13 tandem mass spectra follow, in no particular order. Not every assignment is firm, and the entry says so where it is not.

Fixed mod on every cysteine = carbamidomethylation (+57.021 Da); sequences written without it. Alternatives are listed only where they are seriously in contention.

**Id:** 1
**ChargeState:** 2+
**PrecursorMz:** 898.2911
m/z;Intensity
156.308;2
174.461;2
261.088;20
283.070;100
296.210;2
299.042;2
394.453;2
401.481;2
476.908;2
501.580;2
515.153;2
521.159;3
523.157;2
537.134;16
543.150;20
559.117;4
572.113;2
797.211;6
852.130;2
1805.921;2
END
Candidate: no confident match

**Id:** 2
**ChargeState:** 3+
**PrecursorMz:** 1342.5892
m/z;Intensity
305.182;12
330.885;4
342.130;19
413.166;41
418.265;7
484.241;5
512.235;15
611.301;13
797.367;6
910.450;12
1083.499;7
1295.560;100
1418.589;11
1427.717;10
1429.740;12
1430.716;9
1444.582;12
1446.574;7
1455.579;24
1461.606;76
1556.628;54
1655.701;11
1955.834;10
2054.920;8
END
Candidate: no confident match

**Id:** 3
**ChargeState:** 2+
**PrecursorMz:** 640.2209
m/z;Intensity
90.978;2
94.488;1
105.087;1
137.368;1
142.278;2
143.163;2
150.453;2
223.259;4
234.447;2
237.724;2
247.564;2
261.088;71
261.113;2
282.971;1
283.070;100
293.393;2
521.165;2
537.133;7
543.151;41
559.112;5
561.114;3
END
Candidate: not identified

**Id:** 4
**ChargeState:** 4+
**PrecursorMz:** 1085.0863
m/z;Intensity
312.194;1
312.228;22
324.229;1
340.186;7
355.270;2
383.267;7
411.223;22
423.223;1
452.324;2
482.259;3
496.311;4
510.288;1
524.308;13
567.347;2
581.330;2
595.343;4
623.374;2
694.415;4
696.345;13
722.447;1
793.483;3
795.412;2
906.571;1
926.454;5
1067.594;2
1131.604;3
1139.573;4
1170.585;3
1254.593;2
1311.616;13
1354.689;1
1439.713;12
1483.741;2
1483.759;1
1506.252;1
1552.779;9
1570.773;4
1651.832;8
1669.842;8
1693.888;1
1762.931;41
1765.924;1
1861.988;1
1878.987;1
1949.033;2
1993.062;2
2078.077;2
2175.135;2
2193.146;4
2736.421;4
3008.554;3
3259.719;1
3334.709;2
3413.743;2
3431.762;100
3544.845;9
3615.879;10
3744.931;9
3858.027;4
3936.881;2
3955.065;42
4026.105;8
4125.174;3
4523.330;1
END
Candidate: VIVAPLEAIPPIDERYLADALESVPLIKGDNVMVPYFGGR
Match confidence: high
Calculated mass: 4336.3181 Da
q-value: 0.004
Protein's organism: Nitrososphaera viennensis
Interpreted peaks:
y6: 696.345
y7 +V: 795.412
y8 +M: 926.454
y10 +NV: 1139.573
y11 +D: 1254.593
y12 +G: 1311.616
y13 +K: 1439.713
y14 +I: 1552.779
y16 +PL: 1762.931
y17 +V: 1861.988
y18 +S: 1949.033
y19 +E: 2078.077
y21²⁺ +AL: 1131.604
y30: 3334.709
y31 +P: 3431.762
y32 +I: 3544.845
y33 +A: 3615.879
y34 +E: 3744.931
y35 +L: 3858.027
y36 +P: 3955.065
y37 +A: 4026.105
y38 +V: 4125.174
b3 +VIV: 312.228
b4 +A: 383.267
b7 +PLE: 722.447
b8 +A: 793.483
b9 +I: 906.571
y31-H2O: 3413.743
a4: 355.270
int. PLI: 324.229
int. PLE: 340.186
int. APLE: 411.223
int. PPID: 423.223
int. PLIK: 452.324
int. PLEAI: 524.308

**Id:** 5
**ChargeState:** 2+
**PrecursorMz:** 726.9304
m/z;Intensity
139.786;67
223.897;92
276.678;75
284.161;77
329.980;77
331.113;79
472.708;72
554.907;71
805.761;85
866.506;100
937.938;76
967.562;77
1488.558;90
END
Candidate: ITSLATAVGARPPAK
Match confidence: low
Interpreted peaks:
y9: 866.506
y10 +T: 967.562
b3-H2O: 284.161

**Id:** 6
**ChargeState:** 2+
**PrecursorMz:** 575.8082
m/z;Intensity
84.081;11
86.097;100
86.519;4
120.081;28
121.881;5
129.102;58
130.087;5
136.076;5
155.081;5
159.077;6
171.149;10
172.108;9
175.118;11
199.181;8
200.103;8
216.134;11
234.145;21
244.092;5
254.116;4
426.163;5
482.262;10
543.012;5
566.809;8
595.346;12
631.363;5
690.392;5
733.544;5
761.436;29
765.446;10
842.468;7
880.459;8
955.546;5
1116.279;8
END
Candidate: QAADGIITFSK
Match confidence: fairly high
Calculated mass: 1149.6030 Da
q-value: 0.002
Protein's organism: Nitrososphaera viennensis
Interpreted peaks:
y2 +SK: 234.145
y4 +TF: 482.262
y5 +I: 595.346
y7 +GI: 765.446
b2 +QA: 200.103
y1-H2O: 129.102
y1-NH3: 130.087
y2-H2O: 216.134
b3-NH3: 254.116
b5-NH3: 426.163
a2: 172.108
p-H2O²⁺: 566.809
int. ADG: 244.092
Imm-K-NH3: 84.081
Imm-L/I: 86.097
Imm-F: 120.081

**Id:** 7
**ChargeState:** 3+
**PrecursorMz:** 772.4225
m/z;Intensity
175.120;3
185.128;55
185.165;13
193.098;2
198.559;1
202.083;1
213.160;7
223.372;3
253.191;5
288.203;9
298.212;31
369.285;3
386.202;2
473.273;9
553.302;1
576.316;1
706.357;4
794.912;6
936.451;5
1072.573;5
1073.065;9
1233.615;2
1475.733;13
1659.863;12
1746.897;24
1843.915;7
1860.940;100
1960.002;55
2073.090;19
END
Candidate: no peptide assigned

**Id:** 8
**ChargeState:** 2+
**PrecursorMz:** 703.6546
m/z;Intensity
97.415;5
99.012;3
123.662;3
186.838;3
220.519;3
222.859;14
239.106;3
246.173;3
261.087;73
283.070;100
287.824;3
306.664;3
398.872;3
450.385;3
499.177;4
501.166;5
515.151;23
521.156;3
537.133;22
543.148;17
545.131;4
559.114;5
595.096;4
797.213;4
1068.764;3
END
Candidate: no peptide assigned

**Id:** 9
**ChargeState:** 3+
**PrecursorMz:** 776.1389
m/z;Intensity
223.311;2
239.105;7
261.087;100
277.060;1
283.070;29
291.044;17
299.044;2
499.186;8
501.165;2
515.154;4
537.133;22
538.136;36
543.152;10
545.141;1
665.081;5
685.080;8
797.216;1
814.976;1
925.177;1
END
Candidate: not identified

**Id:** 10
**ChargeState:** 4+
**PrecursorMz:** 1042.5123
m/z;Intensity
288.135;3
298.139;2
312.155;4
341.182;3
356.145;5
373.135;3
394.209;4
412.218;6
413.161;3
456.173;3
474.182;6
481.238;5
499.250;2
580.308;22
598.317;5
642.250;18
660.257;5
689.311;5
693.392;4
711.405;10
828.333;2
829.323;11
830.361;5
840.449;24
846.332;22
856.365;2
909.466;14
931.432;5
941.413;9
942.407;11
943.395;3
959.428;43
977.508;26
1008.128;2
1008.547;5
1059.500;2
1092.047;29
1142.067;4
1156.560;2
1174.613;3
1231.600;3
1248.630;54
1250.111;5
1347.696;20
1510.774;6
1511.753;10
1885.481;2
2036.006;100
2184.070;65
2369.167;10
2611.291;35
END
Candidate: NEETWWIPVGSASVIESVFPEEGLYVGVDHNMAHVLR
Match confidence: fairly high
Calculated mass: 4166.0208 Da
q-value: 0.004
Protein's organism: Nitrososphaera viennensis
Interpreted peaks:
y7: 840.449
y8 +H: 977.508
y11 +GVD: 1248.630
y12 +V: 1347.696
y13 +Y: 1510.774
y18: 2036.006
y19²⁺ +F: 1092.047
y21 +SV: 2369.167
y23 +IE: 2611.291
b3 +NEE: 373.135
b4 +T: 474.182
b5 +W: 660.257
b6 +W: 846.332
b7 +I: 959.428
y7-NH3²⁺: 412.218
y11-NH3: 1231.600
b4-H2O: 456.173
b5-H2O: 642.250
b6-H2O: 828.333
b6-NH3: 829.323
b7-H2O: 941.413
b7-NH3: 942.407
a7: 931.432
int. TW: 288.135
int. PVGS: 341.182
int. PEE: 356.145
int. PVGSAS: 499.250
int. PEEGLY: 689.311

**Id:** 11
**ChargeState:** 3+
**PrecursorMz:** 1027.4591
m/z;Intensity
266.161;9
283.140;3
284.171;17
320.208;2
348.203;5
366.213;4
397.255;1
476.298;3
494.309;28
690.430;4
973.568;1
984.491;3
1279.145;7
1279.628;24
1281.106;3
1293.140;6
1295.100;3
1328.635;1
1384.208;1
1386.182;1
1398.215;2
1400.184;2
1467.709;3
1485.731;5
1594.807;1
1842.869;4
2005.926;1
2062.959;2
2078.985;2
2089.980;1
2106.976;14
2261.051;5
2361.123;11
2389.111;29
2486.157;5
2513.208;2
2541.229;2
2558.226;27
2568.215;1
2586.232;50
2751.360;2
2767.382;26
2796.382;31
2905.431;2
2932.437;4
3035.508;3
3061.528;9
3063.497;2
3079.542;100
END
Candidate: unidentified

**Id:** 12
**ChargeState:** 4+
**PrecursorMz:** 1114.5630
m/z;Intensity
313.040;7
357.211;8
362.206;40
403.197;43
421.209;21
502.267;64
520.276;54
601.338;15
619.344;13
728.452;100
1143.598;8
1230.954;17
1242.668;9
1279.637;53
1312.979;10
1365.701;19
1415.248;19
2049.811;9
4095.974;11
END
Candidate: unassigned

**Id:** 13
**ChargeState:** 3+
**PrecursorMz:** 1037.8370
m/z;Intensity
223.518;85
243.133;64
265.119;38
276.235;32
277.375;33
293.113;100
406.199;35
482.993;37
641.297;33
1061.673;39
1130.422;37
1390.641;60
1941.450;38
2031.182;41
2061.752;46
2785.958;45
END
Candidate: EYLELLQDGGLLDYVAEEKEYYTTEK
Match confidence: low
Interpreted peaks:
y11: 1390.641
b2 +EY: 293.113
b3 +L: 406.199
a2: 265.119

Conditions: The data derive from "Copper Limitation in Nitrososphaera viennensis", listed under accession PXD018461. The material is from Nitrososphaera viennensis EN76. Proteins were cut into peptides with trypsin. Source instrument: Q Exactive Plus. Processing: isotope clusters collapsed and converted to charge 1; other peaks left as measured.